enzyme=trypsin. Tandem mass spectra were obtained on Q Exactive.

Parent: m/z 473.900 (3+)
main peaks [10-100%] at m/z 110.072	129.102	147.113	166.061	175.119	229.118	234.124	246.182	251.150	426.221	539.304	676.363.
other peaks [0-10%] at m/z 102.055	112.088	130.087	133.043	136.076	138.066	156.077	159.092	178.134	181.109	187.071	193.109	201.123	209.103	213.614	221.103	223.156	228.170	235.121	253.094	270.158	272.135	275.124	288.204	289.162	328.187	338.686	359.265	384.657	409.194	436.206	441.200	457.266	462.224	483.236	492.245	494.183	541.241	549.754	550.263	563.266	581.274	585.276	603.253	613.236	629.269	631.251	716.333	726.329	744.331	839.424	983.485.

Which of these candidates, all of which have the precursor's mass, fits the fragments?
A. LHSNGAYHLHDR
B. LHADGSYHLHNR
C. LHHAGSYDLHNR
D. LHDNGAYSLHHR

Choice B (LHADGSYHLHNR). Series b and y, matched ions: 3 for A, 17 for B, 10 for C and 3 for D.

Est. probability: 99%
Fragment ions: 175.119 y1, 289.162 y2, 426.221 y3, 213.614 y3^2, 539.304 y4, 270.158 y4^2, 676.363 y5, 338.686 y5^2, 839.424 y6, 983.485 y8, 492.245 y8^2, 549.754 y9^2, 585.276 y10^2, 436.206 y11^3, 251.150 b2, 581.274 b6, 744.331 b7, 441.200 b8^2, 272.135 y2-17, 409.194 y3-17, 483.236 y8-18^2, 541.241 y9-17^2, 726.329 b7-18, 223.156 a2, 716.333 a7, 181.109 HA-28 internal, 187.071 AD internal, 209.103 HA internal, 110.072 immonium H, 112.088 immonium R-17, 136.076 immonium Y